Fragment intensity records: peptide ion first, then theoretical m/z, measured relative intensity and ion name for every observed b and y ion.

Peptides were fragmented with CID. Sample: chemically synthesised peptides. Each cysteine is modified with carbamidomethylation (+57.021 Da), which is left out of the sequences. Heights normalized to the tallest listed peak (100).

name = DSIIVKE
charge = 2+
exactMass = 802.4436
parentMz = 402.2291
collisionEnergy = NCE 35
Ion m/z & I & label \\
148.060 & 18 & y1 \\
203.066 & 16 & b2 \\
244.658 & 3 & y4^2+ \\
276.155 & 17 & y2 \\
301.200 & 11 & y5^2+ \\
316.150 & 23 & b3 \\
328.703 & 4 & b6^2+ \\
344.716 & 3 & y6^2+ \\
375.224 & 39 & y3 \\
429.234 & 23 & b4 \\
488.308 & 100 & y4 \\
528.303 & 28 & b5 \\
601.392 & 36 & y5 \\
656.398 & 16 & b6 \\
$$$$

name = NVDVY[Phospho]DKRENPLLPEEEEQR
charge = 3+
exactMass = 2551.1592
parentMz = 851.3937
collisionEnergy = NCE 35
Ion m/z & I & label \\
303.178 & 4 & y2 \\
329.146 & 5 & b3 \\
410.178 & 2 & y6^2+ \\
428.214 & 3 & b4 \\
432.220 & 2 & y3 \\
458.704 & 5 & y7^2+ \\
515.246 & 2 & y8^2+ \\
535.737 & 1 & b8^2+ \\
561.263 & 3 & y4 \\
571.788 & 2 & y9^2+ \\
600.258 & 2 & b9^2+ \\
620.314 & 6 & y10^2+ \\
657.280 & 6 & b10^2+ \\
671.244 & 4 & b5 \\
677.336 & 3 & y11^2+ \\
690.305 & 8 & y5 \\
705.806 & 6 & b11^2+ \\
741.857 & 7 & y12^2+ \\
762.348 & 19 & b12^2+ \\
786.271 & 7 & b6 \\
819.348 & 77 & y6 \\
819.908 & 24 & y13^2+ \\
883.955 & 36 & y14^2+ \\
914.366 & 2 & b7 \\
916.401 & 100 & y7 \\
931.938 & 1 & b15^2+ \\
941.469 & 7 & y15^2+ \\
996.459 & 4 & b16^2+ \\
1029.485 & 22 & y8 \\
1060.980 & 4 & b17^2+ \\
1062.984 & 20 & y16^2+ \\
1070.467 & 2 & b8 \\
1112.518 & 17 & y17^2+ \\
1125.502 & 9 & b18^2+ \\
1142.569 & 3 & y9 \\
1170.031 & 64 & y18^2+ \\
1199.509 & 2 & b9 \\
1219.565 & 2 & y19^2+ \\
1239.622 & 9 & y10 \\
1313.552 & 6 & b10 \\
1353.664 & 1 & y11 \\
1482.707 & 1 & y12 \\
1636.773 & 1 & b13 \\
$$$$

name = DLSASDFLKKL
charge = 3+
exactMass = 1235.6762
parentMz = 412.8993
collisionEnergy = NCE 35
Ion m/z & I & label \\
229.118 & 12 & b2 \\
316.150 & 2 & b3 \\
324.726 & 3 & y5^2+ \\
425.755 & 4 & y7^2+ \\
461.274 & 9 & y8^2+ \\
504.790 & 100 & y9^2+ \\
553.298 & 2 & b10^2+ \\
$$$$

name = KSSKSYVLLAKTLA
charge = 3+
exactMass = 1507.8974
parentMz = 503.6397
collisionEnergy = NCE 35
Ion m/z & I & label \\
203.139 & 3 & y2 \\
216.134 & 3 & b2 \\
259.650 & 1 & b5^2+ \\
303.166 & 5 & b3 \\
304.187 & 7 & y3 \\
308.705 & 10 & y6^2+ \\
341.182 & 3 & b6^2+ \\
365.247 & 14 & y7^2+ \\
390.716 & 17 & b7^2+ \\
414.781 & 25 & y8^2+ \\
431.261 & 11 & b4 \\
432.282 & 31 & y4 \\
447.258 & 46 & b8^2+ \\
518.293 & 2 & b5 \\
539.829 & 13 & y10^2+ \\
603.366 & 20 & b11^2+ \\
616.403 & 97 & y6 \\
647.392 & 11 & y12^2+ \\
653.890 & 25 & b12^2+ \\
681.357 & 30 & b6 \\
690.909 & 100 & y13^2+ \\
710.432 & 26 & b13^2+ \\
729.487 & 49 & y7 \\
780.425 & 18 & b7 \\
828.555 & 3 & y8 \\
893.509 & 11 & b8 \\
1006.593 & 1 & b9 \\
1077.630 & 3 & b10 \\
1078.651 & 2 & y10 \\
$$$$

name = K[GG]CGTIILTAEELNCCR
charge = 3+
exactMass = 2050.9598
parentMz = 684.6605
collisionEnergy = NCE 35
Ion m/z & I & label \\
202.092 & 1 & b2^2+ \\
305.115 & 2 & y4^2+ \\
335.150 & 17 & y2 \\
337.668 & 75 & b5^2+ \\
361.657 & 5 & y5^2+ \\
394.210 & 6 & b6^2+ \\
403.176 & 5 & b2 \\
426.179 & 9 & y6^2+ \\
450.752 & 4 & b7^2+ \\
460.197 & 4 & b3 \\
490.700 & 8 & y7^2+ \\
495.180 & 42 & y3 \\
501.276 & 17 & b8^2+ \\
526.218 & 17 & y8^2+ \\
536.795 & 14 & b9^2+ \\
561.245 & 8 & b4 \\
576.742 & 16 & y9^2+ \\
601.316 & 38 & b10^2+ \\
609.223 & 100 & y4 \\
633.284 & 21 & y10^2+ \\
665.837 & 70 & b11^2+ \\
674.329 & 5 & b5 \\
722.307 & 60 & y5 \\
746.368 & 6 & y12^2+ \\
779.401 & 36 & b13^2+ \\
787.413 & 26 & b6 \\
796.892 & 13 & y13^2+ \\
825.403 & 10 & y14^2+ \\
851.350 & 24 & y6 \\
859.416 & 24 & b14^2+ \\
900.497 & 26 & b7 \\
905.418 & 9 & y15^2+ \\
939.431 & 20 & b15^2+ \\
980.392 & 20 & y7 \\
1001.545 & 8 & b8 \\
1051.430 & 8 & y8 \\
1072.582 & 6 & b9 \\
1152.477 & 4 & y9 \\
1201.625 & 4 & b10 \\
1265.561 & 1 & y10 \\
1330.667 & 2 & b11 \\
$$$$

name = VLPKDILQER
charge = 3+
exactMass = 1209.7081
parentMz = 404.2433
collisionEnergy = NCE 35
Ion m/z & I & label \\
213.160 & 11 & b2 \\
333.713 & 5 & b6^2+ \\
390.255 & 2 & b7^2+ \\
432.220 & 2 & y3 \\
499.785 & 100 & y8^2+ \\
$$$$

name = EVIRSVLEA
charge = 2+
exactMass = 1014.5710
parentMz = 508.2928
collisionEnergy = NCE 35
Ion m/z & I & label \\
219.098 & 20 & y2 \\
229.118 & 5 & b2 \\
332.182 & 22 & y3 \\
342.202 & 3 & b3 \\
342.706 & 2 & b6^2+ \\
394.237 & 2 & y7^2+ \\
399.248 & 6 & b7^2+ \\
431.250 & 2 & y4 \\
443.771 & 2 & y8^2+ \\
463.769 & 100 & b8^2+ \\
498.303 & 5 & b4 \\
518.282 & 2 & y5 \\
585.336 & 6 & b5 \\
674.383 & 8 & y6 \\
684.404 & 18 & b6 \\
787.467 & 11 & y7 \\
797.488 & 37 & b7 \\
926.531 & 3 & b8 \\
$$$$

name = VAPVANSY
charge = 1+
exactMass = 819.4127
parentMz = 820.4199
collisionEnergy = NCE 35
Ion m/z & I & label \\
268.166 & 1 & b3 \\
367.234 & 3 & b4 \\
438.271 & 7 & b5 \\
454.193 & 2 & y4 \\
552.314 & 10 & b6 \\
639.346 & 19 & b7 \\
650.314 & 100 & y6 \\
721.352 & 2 & y7 \\
$$$$

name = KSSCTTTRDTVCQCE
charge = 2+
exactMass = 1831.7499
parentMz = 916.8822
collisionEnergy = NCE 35
Ion m/z & I & label \\
303.166 & 2 & b3 \\
308.091 & 11 & y2 \\
436.150 & 7 & y3 \\
564.245 & 2 & b5 \\
569.761 & 3 & b10^2+ \\
584.740 & 3 & y9^2+ \\
596.180 & 49 & y4 \\
619.296 & 6 & b11^2+ \\
665.292 & 1 & b6 \\
685.787 & 1 & y11^2+ \\
695.249 & 5 & y5 \\
699.311 & 7 & b12^2+ \\
763.340 & 48 & b13^2+ \\
766.340 & 6 & b7 \\
796.296 & 15 & y6 \\
809.319 & 3 & y13^2+ \\
843.356 & 56 & b14^2+ \\
852.835 & 25 & y14^2+ \\
922.441 & 2 & b8 \\
1037.468 & 68 & b9 \\
1067.424 & 16 & y8 \\
1138.516 & 13 & b10 \\
1168.472 & 18 & y9 \\
1237.584 & 100 & b11 \\
1269.520 & 28 & y10 \\
1370.568 & 16 & y11 \\
1397.615 & 16 & b12 \\
1525.673 & 18 & b13 \\
1530.598 & 9 & y12 \\
1617.630 & 14 & y13 \\
1704.662 & 17 & y14 \\
$$$$

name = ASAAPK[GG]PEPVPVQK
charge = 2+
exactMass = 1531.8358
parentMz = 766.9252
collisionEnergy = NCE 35
Ion m/z & I & label \\
301.151 & 2 & b4 \\
471.293 & 18 & y4 \\
482.248 & 1 & b9^2+ \\
568.327 & 2 & y9^2+ \\
616.854 & 100 & y10^2+ \\
640.341 & 11 & b6 \\
652.372 & 23 & y11^2+ \\
667.414 & 6 & y6 \\
687.891 & 3 & y12^2+ \\
693.872 & 1 & b13^2+ \\
866.437 & 2 & b8 \\
893.509 & 30 & y8 \\
1062.558 & 13 & b10 \\
1135.647 & 1 & y9 \\
1232.700 & 16 & y10 \\
1258.679 & 1 & b12 \\
1386.738 & 1 & b13 \\
$$$$

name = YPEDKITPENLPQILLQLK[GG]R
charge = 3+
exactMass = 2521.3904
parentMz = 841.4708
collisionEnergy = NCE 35
Ion m/z & I & label \\
261.123 & 2 & b2 \\
329.703 & 1 & y4^2+ \\
386.245 & 2 & y5^2+ \\
390.166 & 6 & b3 \\
417.257 & 25 & y2 \\
424.213 & 3 & b7^2+ \\
442.787 & 3 & y6^2+ \\
472.740 & 2 & b8^2+ \\
499.329 & 2 & y7^2+ \\
505.193 & 10 & b4 \\
530.341 & 37 & y3 \\
537.261 & 6 & b9^2+ \\
563.359 & 3 & y8^2+ \\
594.283 & 20 & b10^2+ \\
611.885 & 100 & y9^2+ \\
633.288 & 19 & b5 \\
650.825 & 17 & b11^2+ \\
658.399 & 79 & y4 \\
668.427 & 13 & y10^2+ \\
699.351 & 9 & b12^2+ \\
725.449 & 7 & y11^2+ \\
746.372 & 31 & b6 \\
763.380 & 20 & b13^2+ \\
771.484 & 95 & y5 \\
789.970 & 3 & y12^2+ \\
819.922 & 23 & b14^2+ \\
847.420 & 14 & b7 \\
876.464 & 25 & b15^2+ \\
884.568 & 82 & y6 \\
889.020 & 14 & y14^2+ \\
933.006 & 19 & b16^2+ \\
944.472 & 4 & b8 \\
945.562 & 12 & y15^2+ \\
997.652 & 59 & y7 \\
1009.610 & 18 & y16^2+ \\
1053.578 & 8 & b18^2+ \\
1067.123 & 8 & y17^2+ \\
1073.515 & 9 & b9 \\
1125.710 & 14 & y8 \\
1131.644 & 10 & y18^2+ \\
1174.647 & 18 & b19^2+ \\
1180.171 & 3 & y19^2+ \\
1187.558 & 12 & b10 \\
1222.763 & 92 & y9 \\
1300.642 & 69 & b11 \\
1335.847 & 2 & y10 \\
1449.890 & 1 & y11 \\
1525.753 & 1 & b13 \\
$$$$

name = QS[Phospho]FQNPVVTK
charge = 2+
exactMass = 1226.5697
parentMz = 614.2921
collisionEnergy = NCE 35
Ion m/z & I & label \\
248.160 & 31 & y2 \\
272.179 & 1 & y5^2+ \\
296.064 & 2 & b2 \\
329.200 & 2 & y6^2+ \\
347.229 & 22 & y3 \\
393.229 & 5 & y7^2+ \\
443.133 & 2 & b3 \\
446.297 & 4 & y4 \\
466.764 & 2 & y8^2+ \\
543.350 & 100 & y5 \\
550.263 & 1 & y9^2+ \\
571.191 & 19 & b4 \\
657.393 & 40 & y6 \\
685.234 & 7 & b5 \\
782.287 & 1 & b6 \\
785.452 & 6 & y7 \\
881.355 & 1 & b7 \\
932.520 & 3 & y8 \\
980.424 & 4 & b8 \\
$$$$

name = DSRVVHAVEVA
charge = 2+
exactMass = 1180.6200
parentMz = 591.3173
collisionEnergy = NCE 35
Ion m/z & I & label \\
318.166 & 1 & y3 \\
347.685 & 2 & b6^2+ \\
383.204 & 9 & b7^2+ \\
432.738 & 13 & b8^2+ \\
488.271 & 2 & y5 \\
497.259 & 100 & b9^2+ \\
533.804 & 12 & y10^2+ \\
546.793 & 76 & b10^2+ \\
557.304 & 6 & b5 \\
625.330 & 4 & y6 \\
694.363 & 6 & b6 \\
765.400 & 6 & b7 \\
864.469 & 12 & b8 \\
993.511 & 3 & b9 \\
$$$$